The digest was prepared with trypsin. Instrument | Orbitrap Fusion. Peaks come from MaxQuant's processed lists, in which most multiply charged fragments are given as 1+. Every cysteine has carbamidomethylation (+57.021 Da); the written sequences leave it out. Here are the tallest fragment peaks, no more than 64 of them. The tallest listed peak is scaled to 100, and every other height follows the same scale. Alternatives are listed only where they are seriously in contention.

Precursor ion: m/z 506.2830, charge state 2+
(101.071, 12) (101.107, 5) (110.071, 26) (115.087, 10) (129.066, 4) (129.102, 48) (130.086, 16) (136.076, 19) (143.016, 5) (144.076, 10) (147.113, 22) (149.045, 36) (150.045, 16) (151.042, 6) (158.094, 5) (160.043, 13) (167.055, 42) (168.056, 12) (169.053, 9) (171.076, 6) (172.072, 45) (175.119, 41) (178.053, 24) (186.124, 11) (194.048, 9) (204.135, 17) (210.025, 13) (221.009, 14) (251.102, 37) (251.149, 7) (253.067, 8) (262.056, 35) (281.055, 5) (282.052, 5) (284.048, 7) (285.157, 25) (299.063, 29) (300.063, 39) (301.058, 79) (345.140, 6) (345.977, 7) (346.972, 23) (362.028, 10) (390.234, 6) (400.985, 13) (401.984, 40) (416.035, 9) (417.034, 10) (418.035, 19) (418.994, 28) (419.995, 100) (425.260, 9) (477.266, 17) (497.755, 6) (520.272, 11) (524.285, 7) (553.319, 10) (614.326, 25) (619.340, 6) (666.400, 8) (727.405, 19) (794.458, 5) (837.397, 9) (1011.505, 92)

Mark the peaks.
y1 (147.113), y2 (204.135), y4 (390.234), y5 (477.266), y6 (614.326), y7 (727.405), b2 (172.072), b3 (285.157), y1-H2O (129.102), y1-NH3 (130.086), y2-H2O (186.124), a2 (144.076), immonium K (101.107), immonium H (110.071)

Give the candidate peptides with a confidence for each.
NGIIHSSVGK, near certain, 99%